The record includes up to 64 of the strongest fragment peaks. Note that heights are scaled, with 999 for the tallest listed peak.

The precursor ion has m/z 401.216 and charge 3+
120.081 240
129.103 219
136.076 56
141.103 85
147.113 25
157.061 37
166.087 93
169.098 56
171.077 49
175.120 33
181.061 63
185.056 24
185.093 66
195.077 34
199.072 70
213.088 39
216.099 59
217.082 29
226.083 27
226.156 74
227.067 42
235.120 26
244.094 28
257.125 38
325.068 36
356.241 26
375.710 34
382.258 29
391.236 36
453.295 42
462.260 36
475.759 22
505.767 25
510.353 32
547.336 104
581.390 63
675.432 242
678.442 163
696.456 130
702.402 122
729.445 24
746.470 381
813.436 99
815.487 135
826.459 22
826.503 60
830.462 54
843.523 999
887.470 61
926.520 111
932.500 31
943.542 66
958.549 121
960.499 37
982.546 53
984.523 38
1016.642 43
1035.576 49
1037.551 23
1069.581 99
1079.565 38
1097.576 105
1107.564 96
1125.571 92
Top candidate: NEDPAKRPKF (prob. 0.99)
Elemental formula: C53H84N16O16; Explained intensity: 58%; Bonds covered: 7 of 9; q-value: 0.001; Protein: Scaffold protein ILK (ILK, Q13418); Position in protein: 430-439; Observed mass: 1200.626 Da; Order not shown by the fragments: N1-E2, P8-K9
Assignments: 120.08 is imm F, 141.10 is int PA-CO, 166.09 is y1, 169.10 is int PA, 185.09 is int DP-CO, 213.09 is int DP, 216.10 is a2, 226.08 is b2-H2O, 226.16 is int PK, 227.07 is b2-NH3, 244.09 is b2, 356.24 is int AKR, 382.26 is int KRP, 391.24 is y3, 453.30 is int PAKR, 510.35 is int KRPK, 547.34 is y4, 675.43 is y5, 678.44 is int PAKRPK, 729.45 is y6-NH3, 746.47 is y6, 826.50 is y7-NH3, 843.52 is y7, 958.55 is y8, 1069.58 is y9-H2O

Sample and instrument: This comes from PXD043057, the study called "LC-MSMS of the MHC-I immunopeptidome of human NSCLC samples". Sample source (organism): Homo sapiens. Conditions of this sample: material: lung tumor tissue; clinical group: non-small cell lung carcinoma; extract: MHC class I immunoprecipitation (W6/32), eluted peptides. Digestion enzyme: none used. MS instrument: orbitrap.